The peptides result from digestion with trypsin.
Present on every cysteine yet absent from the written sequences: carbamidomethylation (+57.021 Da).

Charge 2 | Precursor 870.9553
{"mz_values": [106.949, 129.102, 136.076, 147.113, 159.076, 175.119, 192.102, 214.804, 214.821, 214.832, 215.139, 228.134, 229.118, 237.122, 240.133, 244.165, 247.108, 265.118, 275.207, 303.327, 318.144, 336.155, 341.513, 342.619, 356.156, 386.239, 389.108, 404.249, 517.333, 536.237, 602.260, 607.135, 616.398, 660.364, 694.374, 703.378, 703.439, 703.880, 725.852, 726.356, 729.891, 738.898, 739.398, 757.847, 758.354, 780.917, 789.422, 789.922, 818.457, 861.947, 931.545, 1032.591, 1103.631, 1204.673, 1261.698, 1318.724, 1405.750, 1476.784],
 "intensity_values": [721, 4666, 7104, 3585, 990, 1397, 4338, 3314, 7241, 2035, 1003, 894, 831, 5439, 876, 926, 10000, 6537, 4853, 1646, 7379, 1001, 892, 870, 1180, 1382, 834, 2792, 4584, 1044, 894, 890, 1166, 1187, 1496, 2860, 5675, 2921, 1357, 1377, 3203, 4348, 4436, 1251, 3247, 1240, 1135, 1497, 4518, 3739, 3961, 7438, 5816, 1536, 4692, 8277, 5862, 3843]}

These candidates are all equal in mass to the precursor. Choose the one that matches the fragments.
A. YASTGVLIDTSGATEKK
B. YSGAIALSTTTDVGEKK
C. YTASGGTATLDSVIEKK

Option C. Matched b and y ions by option: 6 for A, 4 for B and 20 for C.

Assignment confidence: almost certain
Peak labels:
* 129.10 = y1-H2O
* 136.08 = Imm-Y
* 147.11 = y1
* 159.08 = internal AS
* 215.14 = internal TL
* 229.12 = internal LD
* 237.12 = a2
* 247.11 = b2-H2O
* 265.12 = b2
* 275.21 = y2
* 318.14 = b3-H2O
* 336.16 = b3
* 386.24 = y3-H2O
* 404.25 = y3
* 517.33 = y4
* 616.40 = y5
* 694.37 = y14-H2O^2
* 703.38 = y14^2
* 703.44 = y6
* 703.88 = y14^2+i
* 729.89 = y15-H2O^2
* 738.90 = y15^2
* 739.40 = y15^2+i
* 789.42 = y16^2
* 789.92 = y16^2+i
* 818.46 = y7
* 861.95 = prec-H2O^2
* 931.55 = y8
* 1032.59 = y9
* 1103.63 = y10
* 1204.67 = y11
* 1261.70 = y12
* 1318.72 = y13
* 1405.75 = y14
* 1476.78 = y15